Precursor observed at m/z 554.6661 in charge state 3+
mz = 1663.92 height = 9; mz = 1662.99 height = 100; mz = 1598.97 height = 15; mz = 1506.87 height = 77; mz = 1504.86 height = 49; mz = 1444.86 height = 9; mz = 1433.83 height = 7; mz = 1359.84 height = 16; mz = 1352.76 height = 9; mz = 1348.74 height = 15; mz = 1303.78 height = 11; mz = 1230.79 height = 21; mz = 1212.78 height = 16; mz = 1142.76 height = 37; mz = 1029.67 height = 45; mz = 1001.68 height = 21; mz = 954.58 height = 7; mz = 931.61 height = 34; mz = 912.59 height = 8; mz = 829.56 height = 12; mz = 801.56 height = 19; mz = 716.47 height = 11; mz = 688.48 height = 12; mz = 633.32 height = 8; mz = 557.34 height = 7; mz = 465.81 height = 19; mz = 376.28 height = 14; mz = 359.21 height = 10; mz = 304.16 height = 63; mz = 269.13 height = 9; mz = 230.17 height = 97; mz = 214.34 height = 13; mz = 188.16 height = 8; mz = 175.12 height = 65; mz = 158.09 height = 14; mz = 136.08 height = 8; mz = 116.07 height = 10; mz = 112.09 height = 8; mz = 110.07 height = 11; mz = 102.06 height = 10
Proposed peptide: [TMT6plex]-EK[TMT6plex]LTVLSEER, probability 99%
Mass error: -0.0 ppm
Intensity explained: 50%
Organism: Homo sapiens
Residues the ladder does not order: S7-E8
Peak assignments: 175.12 -> y1+; 304.16 -> y2+; 633.32 -> y5+; 1303.78 -> y9+; 359.21 -> b1+; 716.47 -> b2+; 829.56 -> b3+; 465.81 -> b4++; 1029.67 -> b5+; 1142.76 -> b6+; 158.09 -> y1-NH3+; 912.59 -> b4-H2O+; 688.48 -> a2+; 801.56 -> a3+; 1001.68 -> a5+; 102.06 -> imm. E; 112.09 -> imm. R-NH3; 230.17 -> tag ion

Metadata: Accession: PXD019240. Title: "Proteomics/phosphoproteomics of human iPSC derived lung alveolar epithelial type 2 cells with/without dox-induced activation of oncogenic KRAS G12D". Species sampled: Homo sapiens. Sample conditions: strain: iPSC line with NKX2-1 GFP and SFTPC tdTomato reporters; material: iPSC-derived alveolar epithelial type 2 cells; genotype: doxycycline-inducible KRAS G12D in AAVS1; extract: whole proteome; tmt mix: doxycycline vs vehicle. The proteins had been digested by trypsin. Instrument: Q Exactive HF-X. Peaks come from MaxQuant's processed lists, in which most multiply charged fragments are given as 1+.